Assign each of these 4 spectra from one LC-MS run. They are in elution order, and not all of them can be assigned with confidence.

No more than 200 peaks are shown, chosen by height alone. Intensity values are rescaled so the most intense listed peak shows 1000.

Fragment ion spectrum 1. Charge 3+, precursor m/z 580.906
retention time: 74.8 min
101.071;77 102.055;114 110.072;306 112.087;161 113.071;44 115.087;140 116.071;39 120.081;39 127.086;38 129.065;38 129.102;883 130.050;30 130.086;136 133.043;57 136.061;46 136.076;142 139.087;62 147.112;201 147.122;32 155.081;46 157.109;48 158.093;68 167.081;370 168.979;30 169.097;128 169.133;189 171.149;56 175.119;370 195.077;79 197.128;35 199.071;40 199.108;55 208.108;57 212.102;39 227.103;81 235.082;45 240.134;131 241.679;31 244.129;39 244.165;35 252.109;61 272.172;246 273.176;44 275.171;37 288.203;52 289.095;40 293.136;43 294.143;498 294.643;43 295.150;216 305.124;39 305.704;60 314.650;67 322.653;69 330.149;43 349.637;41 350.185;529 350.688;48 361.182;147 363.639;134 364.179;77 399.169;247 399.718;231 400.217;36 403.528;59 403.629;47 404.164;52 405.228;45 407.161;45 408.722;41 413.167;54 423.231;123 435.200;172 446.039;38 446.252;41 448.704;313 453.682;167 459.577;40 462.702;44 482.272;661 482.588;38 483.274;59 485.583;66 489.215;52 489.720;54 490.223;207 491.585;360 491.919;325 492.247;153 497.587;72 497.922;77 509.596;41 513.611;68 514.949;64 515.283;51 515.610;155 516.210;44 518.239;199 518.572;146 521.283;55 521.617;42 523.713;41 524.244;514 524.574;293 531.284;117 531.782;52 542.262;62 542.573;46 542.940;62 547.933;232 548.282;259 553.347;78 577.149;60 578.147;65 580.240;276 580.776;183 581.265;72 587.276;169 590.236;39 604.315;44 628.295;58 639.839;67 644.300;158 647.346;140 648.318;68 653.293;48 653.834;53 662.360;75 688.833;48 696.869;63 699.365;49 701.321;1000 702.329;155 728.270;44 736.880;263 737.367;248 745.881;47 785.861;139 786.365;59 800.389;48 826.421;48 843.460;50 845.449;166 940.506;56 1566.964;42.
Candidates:
#1 VVSHSS[Phospho]S[Phospho]PVGGPEGER [low]
#2 VVSHS[Phospho]SS[Phospho]PVGGPEGER [very low]
#3 VVS[Phospho]HSSS[Phospho]PVGGPEGER [very low]
#4 VVSHS[Phospho]S[Phospho]SPVGGPEGER [very low]
Taxon: Homo sapiens; Neutral mass: 1739.696 Da
Annotated peaks, assuming the first: 102.055 -> immonium E, 110.072 -> immonium H, 112.087 -> immonium R-NH3, 157.109 -> y1-H2O, 158.093 -> y1-NH3, 171.149 -> a2, 175.119 -> y1, 212.102 -> int(GGP), 294.143 -> y5++, 294.643 -> y5++ isotope, 322.653 -> y6++, 361.182 -> y3, 405.228 -> b4-H2O, 413.167 -> int(PEGE), 423.231 -> b4, 490.223 -> y4, 523.713 -> y10-H2O++, 587.276 -> y5, 644.300 -> y6, 701.321 -> y7, 702.329 -> y7 isotope, 728.270 -> y13++, 800.389 -> y8

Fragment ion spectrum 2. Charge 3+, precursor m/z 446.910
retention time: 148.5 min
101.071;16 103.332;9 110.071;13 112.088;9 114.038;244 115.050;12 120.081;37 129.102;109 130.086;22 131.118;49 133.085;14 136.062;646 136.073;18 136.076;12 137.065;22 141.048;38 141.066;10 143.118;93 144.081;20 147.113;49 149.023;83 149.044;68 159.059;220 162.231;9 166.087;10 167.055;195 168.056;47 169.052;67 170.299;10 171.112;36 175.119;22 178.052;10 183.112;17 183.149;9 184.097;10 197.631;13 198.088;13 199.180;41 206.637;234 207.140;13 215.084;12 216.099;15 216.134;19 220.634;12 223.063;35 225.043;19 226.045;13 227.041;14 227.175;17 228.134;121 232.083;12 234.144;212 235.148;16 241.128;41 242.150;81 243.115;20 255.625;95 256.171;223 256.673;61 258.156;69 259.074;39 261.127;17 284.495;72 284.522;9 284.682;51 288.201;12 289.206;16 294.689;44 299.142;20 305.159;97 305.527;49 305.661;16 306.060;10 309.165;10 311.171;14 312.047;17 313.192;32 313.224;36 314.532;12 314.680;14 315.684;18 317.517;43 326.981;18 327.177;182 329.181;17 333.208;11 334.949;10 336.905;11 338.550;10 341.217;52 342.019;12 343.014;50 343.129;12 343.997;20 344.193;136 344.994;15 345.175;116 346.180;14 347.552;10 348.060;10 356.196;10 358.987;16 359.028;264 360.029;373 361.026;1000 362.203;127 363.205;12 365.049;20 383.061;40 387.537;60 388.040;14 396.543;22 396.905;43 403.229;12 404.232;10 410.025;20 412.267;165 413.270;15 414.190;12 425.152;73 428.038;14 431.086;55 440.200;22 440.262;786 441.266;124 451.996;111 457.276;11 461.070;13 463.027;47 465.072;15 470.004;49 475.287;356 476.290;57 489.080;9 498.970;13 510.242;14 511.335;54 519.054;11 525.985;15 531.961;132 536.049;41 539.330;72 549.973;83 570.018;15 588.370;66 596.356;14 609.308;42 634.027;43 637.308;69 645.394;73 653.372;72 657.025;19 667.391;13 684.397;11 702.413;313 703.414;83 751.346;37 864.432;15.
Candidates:
#1 TRS[Phospho]LVGGLLQSK [high]
Modifications: phosphorylation on S3; Taxon: Homo sapiens; Neutral mass: 1337.708 Da; Order not fixed by the main ion series: T1-R2, L4-V5
Annotated peaks: 101.071 -> immonium Q, 112.088 -> immonium R-NH3, 129.102 -> y1-H2O, 130.086 -> y1-NH3, 147.113 -> y1, 216.134 -> y2-H2O, 220.634 -> b4-H3PO4++, 228.134 -> int(GGL), 234.144 -> y2, 235.148 -> y2 isotope, 241.128 -> b2-NH3, 258.156 -> b2, 294.689 -> y5++, 305.527 -> y9+++, 311.171 -> int(LQS-H2O), 327.177 -> b3-H3PO4, 329.181 -> int(LQS), 341.217 -> int(GGLL), 344.193 -> y3-H2O, 345.175 -> y3-NH3, 346.180 -> y3-NH3 isotope, 362.203 -> y3, 363.205 -> y3 isotope, 425.152 -> b3, 440.262 -> b4-H3PO4, 441.266 -> b4-H3PO4 isotope, 457.276 -> y4-H2O, 475.287 -> y4, 476.290 -> y4 isotope, 539.330 -> b5-H3PO4, 588.370 -> y5, 596.356 -> b6-H3PO4, 609.308 -> a5, 637.308 -> b5, 645.394 -> y6, 653.372 -> b7-H3PO4, 684.397 -> y7-H2O, 702.413 -> y7, 703.414 -> y7 isotope, 751.346 -> b7, 864.432 -> b8

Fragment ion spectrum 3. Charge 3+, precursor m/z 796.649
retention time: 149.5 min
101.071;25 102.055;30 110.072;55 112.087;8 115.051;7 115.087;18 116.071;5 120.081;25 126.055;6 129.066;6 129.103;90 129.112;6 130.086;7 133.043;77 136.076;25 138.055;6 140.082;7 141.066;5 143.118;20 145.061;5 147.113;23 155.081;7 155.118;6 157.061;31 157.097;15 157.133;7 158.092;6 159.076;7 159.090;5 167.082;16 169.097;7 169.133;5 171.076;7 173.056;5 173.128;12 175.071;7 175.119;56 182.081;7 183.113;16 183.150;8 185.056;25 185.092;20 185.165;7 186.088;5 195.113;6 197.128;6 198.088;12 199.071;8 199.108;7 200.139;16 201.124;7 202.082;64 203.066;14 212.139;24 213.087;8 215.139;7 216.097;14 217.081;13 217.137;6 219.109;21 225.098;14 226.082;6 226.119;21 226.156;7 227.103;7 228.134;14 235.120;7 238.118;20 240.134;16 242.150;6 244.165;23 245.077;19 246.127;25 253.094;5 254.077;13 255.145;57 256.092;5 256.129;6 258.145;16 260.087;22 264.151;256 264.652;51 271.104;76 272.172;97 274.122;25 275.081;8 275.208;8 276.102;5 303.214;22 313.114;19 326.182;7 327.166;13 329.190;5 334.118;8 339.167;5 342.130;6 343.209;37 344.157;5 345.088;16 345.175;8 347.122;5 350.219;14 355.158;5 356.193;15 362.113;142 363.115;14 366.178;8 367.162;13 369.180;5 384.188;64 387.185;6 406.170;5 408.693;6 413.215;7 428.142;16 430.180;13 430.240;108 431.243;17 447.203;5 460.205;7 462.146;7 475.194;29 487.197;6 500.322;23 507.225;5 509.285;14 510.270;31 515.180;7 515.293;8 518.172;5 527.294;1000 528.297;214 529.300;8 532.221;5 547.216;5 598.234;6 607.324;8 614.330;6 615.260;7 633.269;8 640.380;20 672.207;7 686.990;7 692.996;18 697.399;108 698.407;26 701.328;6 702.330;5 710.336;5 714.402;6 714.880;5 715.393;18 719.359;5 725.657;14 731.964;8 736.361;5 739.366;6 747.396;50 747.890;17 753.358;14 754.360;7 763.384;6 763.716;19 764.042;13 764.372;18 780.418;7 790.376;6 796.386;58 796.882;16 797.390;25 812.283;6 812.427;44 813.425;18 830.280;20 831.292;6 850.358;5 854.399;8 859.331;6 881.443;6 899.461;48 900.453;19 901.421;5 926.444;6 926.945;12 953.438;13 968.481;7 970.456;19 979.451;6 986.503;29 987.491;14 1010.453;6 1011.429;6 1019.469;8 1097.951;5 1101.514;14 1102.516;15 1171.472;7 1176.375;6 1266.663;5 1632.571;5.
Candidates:
#1 SNC[Carbamidomethyl]LGTDEDS[Phospho]QDSSDGIPSAPR [medium]
#2 SNC[Carbamidomethyl]LGT[Phospho]DEDSQDSSDGIPSAPR [very low]
Taxon: Homo sapiens; Neutral mass: 2386.925 Da
Annotated peaks, assuming the first: 101.071 -> immonium Q, 102.055 -> immonium E, 112.087 -> immonium R-NH3, 129.112 -> immonium R, 133.043 -> immonium C(cam), 141.066 -> int(GT-H2O), 145.061 -> int(DG-CO), 157.061 -> int(SS-H2O), 157.097 -> int(PS-CO), 158.092 -> y1-NH3, 159.076 -> int(GT), 167.082 -> int(PS-H2O), 169.097 -> int(AP), 173.056 -> int(DG), 175.071 -> int(SS), 175.119 -> y1, 185.056 -> b2-NH3, 185.092 -> int(PS), 199.071 -> int(TD-H2O), 202.082 -> b2, 203.066 -> int(DS), 217.081 -> int(TD), 238.118 -> int(PSA-H2O), 245.077 -> int(DE), 246.127 -> int(C[Carbamidomethyl]L-CO), 255.145 -> y2-NH3, 256.129 -> int(PSA), 260.087 -> int(SDG), 264.151 -> y5++, 264.652 -> y5++ isotope, 272.172 -> y2, 274.122 -> int(C[Carbamidomethyl]L), 275.081 -> int(NC[Carbamidomethyl]), 326.182 -> y3-NH3, 334.118 -> a3, 343.209 -> y3, 345.088 -> b3-NH3, 347.122 -> int(SSDG), 362.113 -> b3, 363.115 -> b3 isotope, 387.185 -> int(LGTD), 413.215 -> y4-NH3, 430.240 -> y4, 431.243 -> y4 isotope, 447.203 -> a4, 475.194 -> b4, 509.285 -> y5-H2O, 510.270 -> y5-NH3, 527.294 -> y5, 528.297 -> y5 isotope, 529.300 -> y5 2nd isotope, 532.221 -> b5, 615.260 -> b6-H2O, 633.269 -> b6, 640.380 -> y6, 697.399 -> y7, 698.407 -> y7 isotope, 812.427 -> y8, 813.425 -> y8 isotope, 859.331 -> b8-H2O, 881.443 -> y9-H2O, 899.461 -> y9, 968.481 -> y10-H2O, 1101.514 -> y11, 1102.516 -> y11 isotope

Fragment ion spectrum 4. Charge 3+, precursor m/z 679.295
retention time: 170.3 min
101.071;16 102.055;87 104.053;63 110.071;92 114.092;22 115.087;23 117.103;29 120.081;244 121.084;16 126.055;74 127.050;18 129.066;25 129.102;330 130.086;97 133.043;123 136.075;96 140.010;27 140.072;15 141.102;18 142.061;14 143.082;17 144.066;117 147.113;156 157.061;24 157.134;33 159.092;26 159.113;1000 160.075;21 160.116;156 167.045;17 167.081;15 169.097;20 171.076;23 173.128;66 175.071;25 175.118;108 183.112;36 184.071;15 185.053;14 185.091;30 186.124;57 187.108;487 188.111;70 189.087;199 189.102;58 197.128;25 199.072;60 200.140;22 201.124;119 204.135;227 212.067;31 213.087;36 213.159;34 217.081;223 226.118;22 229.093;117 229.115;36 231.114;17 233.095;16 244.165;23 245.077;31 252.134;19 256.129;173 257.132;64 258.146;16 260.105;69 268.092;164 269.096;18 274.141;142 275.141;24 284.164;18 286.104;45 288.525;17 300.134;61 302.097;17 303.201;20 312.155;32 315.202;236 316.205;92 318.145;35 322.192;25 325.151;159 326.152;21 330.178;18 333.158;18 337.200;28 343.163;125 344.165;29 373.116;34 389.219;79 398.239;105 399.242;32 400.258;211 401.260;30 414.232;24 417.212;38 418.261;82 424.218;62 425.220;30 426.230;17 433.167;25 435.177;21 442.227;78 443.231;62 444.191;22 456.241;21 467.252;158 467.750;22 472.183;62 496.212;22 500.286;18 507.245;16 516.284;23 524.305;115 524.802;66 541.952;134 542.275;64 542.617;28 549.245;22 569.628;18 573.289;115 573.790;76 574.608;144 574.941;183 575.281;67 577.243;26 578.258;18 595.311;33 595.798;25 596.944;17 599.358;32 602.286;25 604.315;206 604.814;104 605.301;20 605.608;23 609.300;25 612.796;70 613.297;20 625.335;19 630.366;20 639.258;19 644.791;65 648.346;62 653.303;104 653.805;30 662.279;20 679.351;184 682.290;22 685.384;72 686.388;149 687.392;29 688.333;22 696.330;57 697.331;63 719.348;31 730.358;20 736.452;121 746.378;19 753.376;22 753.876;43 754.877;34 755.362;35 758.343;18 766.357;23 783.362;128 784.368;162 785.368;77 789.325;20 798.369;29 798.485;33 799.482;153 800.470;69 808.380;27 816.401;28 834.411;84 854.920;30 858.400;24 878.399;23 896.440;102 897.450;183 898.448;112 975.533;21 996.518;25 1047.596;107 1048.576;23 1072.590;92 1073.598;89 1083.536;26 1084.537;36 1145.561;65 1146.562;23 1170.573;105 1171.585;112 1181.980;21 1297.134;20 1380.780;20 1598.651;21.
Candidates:
#1 DTS[Phospho]FTVC[Carbamidomethyl]PDVPRT[Phospho]PVGK [low]
#2 DTSFT[Phospho]VC[Carbamidomethyl]PDVPRT[Phospho]PVGK [low]
Taxon: Homo sapiens; Neutral mass: 2034.863 Da
Annotated peaks, assuming the first: 120.081 -> immonium F, 121.084 -> immonium F isotope, 129.102 -> y1-H2O, 130.086 -> y1-NH3, 133.043 -> immonium C(cam), 147.113 -> y1, 186.124 -> y2-H2O, 187.108 -> y2-NH3, 188.111 -> y2-NH3 isotope, 189.087 -> a2, 199.072 -> b2-H2O, 204.135 -> y2, 217.081 -> b2, 286.104 -> b3-H3PO4, 303.201 -> y3, 312.155 -> int(PDV), 373.116 -> int(C[Carbamidomethyl]PD), 400.258 -> y4, 401.260 -> y4 isotope, 418.261 -> y8-H3PO4++, 433.167 -> b4-H3PO4, 435.177 -> int(PRT[Phospho]), 467.252 -> y8++, 467.750 -> y8++ isotope, 472.183 -> int(VC[Carbamidomethyl]PD), 524.305 -> y10-H3PO4++, 524.802 -> y10-H3PO4++ isotope, 573.289 -> y10++, 573.790 -> y10++ isotope, 604.315 -> y11-H3PO4++, 604.814 -> y11-H3PO4++ isotope, 644.791 -> y11-NH3++, 653.303 -> y11++, 653.805 -> y11++ isotope, 719.348 -> y6-H2O, 736.452 -> y7-H3PO4, 753.376 -> y13++, 816.401 -> y7-H2O, 834.411 -> y7, 1047.596 -> y10-H3PO4, 1145.561 -> y10, 1146.562 -> y10 isotope

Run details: The sample under study is from Homo sapiens. Conditions of this sample: health: multiple myeloma; strain: MM.1S; extract: phosphopeptide enrichment (Fe3+-IMAC). The proteins were cleaved with trypsin. Fragment spectra were generated by HCD and measured on Q Exactive Plus.